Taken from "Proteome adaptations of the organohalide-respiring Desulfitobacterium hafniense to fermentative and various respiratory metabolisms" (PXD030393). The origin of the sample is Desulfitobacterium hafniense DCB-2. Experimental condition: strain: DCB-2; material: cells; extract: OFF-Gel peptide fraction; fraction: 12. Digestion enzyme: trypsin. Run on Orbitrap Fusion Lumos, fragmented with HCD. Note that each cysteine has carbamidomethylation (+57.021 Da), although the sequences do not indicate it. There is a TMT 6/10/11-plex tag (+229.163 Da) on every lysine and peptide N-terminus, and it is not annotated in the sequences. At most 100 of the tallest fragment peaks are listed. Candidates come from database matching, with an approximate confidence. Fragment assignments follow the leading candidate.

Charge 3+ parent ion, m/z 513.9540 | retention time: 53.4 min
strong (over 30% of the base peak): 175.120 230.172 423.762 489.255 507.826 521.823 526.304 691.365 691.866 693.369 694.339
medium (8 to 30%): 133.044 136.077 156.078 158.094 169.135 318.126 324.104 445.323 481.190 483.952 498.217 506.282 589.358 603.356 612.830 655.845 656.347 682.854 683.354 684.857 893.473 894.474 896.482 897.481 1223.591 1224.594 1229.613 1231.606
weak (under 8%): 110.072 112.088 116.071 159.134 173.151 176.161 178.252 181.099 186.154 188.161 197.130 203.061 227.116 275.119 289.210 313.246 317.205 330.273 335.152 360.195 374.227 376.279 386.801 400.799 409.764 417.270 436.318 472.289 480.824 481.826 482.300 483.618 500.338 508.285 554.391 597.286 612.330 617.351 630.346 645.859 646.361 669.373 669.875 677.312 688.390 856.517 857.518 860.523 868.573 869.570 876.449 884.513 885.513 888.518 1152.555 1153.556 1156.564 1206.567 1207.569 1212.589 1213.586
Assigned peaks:
y1	175.120
y2	335.152
y3	498.217
y4	597.286
y5	694.339
y6(2+)	526.304
y8(2+)	612.330
b1	317.205
b2	374.227
b3	489.255
b4(2+)	423.762
b5(2+)	472.289
b6(2+)	521.823
b7(2+)	603.356
y1-NH3	158.094
y2-NH3	318.126
y3-NH3	481.190
y5-NH3	677.312
a1	289.210
internal PVY	360.195
internal KPV	554.391
immonium R-NH3	112.088
immonium C(cam)	133.044
immonium Y	136.077
tag ion	230.172
y8(2+) M+1	612.830
Candidates:
  SGDKPVYCR - 0.99
PTMs: only the fixed ones; Chemical formula: C61[13C]8H112N16[15N]2O19S; Matched intensity: 41%; Bond coverage: 8 of 8; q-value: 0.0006; Protein match: Uncharacterized protein (Dhaf_0281, B8G0T0); Residues: 82-90; Protein's organism: Desulfitobacterium hafniense; Termini: one end was not made by the enzyme